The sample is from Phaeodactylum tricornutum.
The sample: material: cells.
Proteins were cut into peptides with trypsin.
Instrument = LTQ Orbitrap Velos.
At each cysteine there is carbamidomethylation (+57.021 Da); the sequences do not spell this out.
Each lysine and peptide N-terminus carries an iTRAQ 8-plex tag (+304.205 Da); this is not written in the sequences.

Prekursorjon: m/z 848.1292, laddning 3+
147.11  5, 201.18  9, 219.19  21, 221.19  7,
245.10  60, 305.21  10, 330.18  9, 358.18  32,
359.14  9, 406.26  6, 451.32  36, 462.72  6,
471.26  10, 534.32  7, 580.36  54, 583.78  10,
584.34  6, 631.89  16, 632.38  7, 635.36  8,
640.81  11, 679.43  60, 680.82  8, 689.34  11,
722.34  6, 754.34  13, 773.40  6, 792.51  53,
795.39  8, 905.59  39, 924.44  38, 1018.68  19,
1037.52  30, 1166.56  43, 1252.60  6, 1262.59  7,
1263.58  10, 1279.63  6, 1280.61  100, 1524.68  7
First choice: TQTCELENPM[Oxidation]ILLVEK [0.99]
Mods: oxidation on M10 | Theoretical neutral mass: 2541.3644 Da | Precursor mass error: +0.5 ppm | Cleavages seen: 14 of 15 | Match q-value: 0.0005 | Protein match: Mitochondria-targeted chaperonin (CPN60_1, B7FQ72) | Location: 234-249 | Organism: Phaeodactylum tricornutum
Marked peaks: int(PM[Oxidation]) at 245.10 | intact tag at 305.21 | int(PM[Oxidation]I) at 358.18 | int(NPM[Oxidation]) at 359.14 | b(1) at 406.26 | y(1) at 451.32 | int(PM[Oxidation]IL) at 471.26 | b(2) at 534.32 | y(2) at 580.36 | y(8)++ at 631.89 | b(3) at 635.36 | y(3) at 679.43 | y(4) at 792.51 | b(4) at 795.39 | y(5) at 905.59 | b(5) at 924.44 | y(6) at 1018.68 | b(6) at 1037.52 | b(7) at 1166.56 | b(8)-H2O at 1262.59 | b(8)-NH3 at 1263.58 | b(8) at 1280.61 | b(10) at 1524.68